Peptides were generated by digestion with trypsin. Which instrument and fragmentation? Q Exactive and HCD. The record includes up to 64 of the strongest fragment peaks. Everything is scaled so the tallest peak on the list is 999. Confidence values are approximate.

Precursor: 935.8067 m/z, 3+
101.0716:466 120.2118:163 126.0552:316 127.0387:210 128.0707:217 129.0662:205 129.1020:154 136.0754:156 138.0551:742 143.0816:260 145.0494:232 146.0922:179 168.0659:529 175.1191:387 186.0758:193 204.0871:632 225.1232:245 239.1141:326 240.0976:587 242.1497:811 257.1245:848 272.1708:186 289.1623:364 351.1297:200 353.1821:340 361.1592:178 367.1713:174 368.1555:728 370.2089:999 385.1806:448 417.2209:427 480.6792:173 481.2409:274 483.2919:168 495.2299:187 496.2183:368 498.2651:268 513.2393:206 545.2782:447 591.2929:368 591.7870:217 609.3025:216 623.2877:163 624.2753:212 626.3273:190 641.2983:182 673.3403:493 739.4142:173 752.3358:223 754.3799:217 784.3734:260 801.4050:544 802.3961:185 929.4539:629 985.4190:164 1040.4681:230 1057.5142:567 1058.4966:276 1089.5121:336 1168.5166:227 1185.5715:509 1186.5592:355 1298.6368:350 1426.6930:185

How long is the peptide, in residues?
It contains 22 residues.

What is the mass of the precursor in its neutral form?
The calculation (m/z − 1.00728) × 3 returns 2804.398 Da.

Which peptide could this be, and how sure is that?
LQQLQQQQQQQQLQQQQQQQNR
Match confidence: firm

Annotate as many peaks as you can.
b(3): 370.2089
b(2): 242.1497
y(7): 929.4539
y(8): 1057.5142
y(6): 801.4050
y(9): 1185.5715
y(5): 673.3403
imm Q: 101.0716
QQQ internal: 385.1806
y(4): 545.2782
y(3): 417.2209
y(1): 175.1191
y(2): 289.1623
b(3)-NH3: 353.1821
y(17)-NH3 2+: 1089.5121
QQLQ internal: 498.2651
y(6)-NH3: 784.3734
b(2)-NH3: 225.1232
QQQQ internal: 513.2393
b(6): 739.4142
b(4): 483.2919

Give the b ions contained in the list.
b2, b3, b4 and b6.

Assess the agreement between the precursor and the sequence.
By calculation the m/z is 935.8081, which means an error of -1.5 ppm.

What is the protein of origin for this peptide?
non-specific serine/threonine protein kinase (msn, Q9W002), residues 941 to 962.

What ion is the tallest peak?
What appears at m/z 370.2089 is b(3), namely the first 3 residues (LQQ), charge 1+.